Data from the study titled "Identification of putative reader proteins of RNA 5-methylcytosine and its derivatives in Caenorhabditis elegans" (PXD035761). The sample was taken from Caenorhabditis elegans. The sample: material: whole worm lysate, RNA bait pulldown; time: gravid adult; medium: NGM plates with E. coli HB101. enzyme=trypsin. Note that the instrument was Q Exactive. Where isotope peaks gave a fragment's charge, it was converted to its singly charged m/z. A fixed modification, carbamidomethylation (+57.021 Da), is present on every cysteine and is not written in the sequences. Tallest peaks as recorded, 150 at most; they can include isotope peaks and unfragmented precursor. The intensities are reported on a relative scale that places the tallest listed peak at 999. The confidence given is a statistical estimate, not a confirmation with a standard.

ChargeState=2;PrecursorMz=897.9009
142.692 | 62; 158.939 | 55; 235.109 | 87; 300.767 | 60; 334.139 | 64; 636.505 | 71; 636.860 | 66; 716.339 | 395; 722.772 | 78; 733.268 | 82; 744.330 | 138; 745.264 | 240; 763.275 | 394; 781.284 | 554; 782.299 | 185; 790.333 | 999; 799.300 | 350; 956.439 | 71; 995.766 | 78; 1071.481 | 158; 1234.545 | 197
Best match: DFAQVYDAYAAFEER - probable, 90%
Elemental formula: C82H111N19O27; Bond coverage: 4 of 14
Peak annotations: 235.11 a2 | 334.14 b3 | 956.44 y8 | 1071.48 y9 | 1234.55 y10